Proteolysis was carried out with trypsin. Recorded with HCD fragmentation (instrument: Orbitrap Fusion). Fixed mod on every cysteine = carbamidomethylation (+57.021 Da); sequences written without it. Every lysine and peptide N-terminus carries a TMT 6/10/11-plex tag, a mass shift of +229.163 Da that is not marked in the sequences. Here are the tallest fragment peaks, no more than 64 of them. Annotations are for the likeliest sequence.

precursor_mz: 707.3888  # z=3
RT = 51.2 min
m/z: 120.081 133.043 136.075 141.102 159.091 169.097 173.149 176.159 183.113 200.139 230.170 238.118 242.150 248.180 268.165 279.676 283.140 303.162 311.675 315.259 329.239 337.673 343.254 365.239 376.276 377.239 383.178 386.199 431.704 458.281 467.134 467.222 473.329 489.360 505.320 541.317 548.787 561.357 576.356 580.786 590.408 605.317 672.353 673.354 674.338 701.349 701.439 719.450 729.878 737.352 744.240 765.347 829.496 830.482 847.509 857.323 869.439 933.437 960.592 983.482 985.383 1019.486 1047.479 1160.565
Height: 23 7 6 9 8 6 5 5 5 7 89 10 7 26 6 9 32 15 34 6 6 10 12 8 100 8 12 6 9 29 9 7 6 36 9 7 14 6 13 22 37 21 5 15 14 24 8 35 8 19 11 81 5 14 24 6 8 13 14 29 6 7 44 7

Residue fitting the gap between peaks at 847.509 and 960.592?
A gap of 113.083 fits leucine or isoleucine (L/I), residue mass 113.084.

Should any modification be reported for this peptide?
Yes, this peptide carries oxidation on M3.

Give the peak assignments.
376.276 (y1+ +K), 489.360 (y2+ +L), 590.408 (y3+ +T), 719.450 (y4+ +E), 847.509 (y5+ +Q), 960.592 (y6+ +L), 343.254 (b1+ +I), 458.281 (b2+ +D), 605.317 (b3+ +M(ox)), 765.347 (b4+ +C), 933.437 (b6+ +PA), 1047.479 (b7+ +N), 1160.565 (b8+ +I), 701.439 (y4-H2O+), 829.496 (y5-H2O+), 830.482 (y5-NH3+), 541.317 (b3-CH4SO+), 701.349 (b4-CH4SO+), 869.439 (b6-CH4SO+), 983.482 (b7-CH4SO+), 315.259 (a1+), 737.352 (a4+), 1019.486 (a7+), 141.102 (int. PA-CO), 169.097 (int. PA), 242.150 (int. LQ), 283.140 (int. PAN), 133.043 (immonium C(cam)), 230.170 (intact tag)

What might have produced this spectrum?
{"IDM(ox)CPANILQETLK": "99%"}

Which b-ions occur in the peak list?
b1, b2, b3, b4, b6, b7 and b8.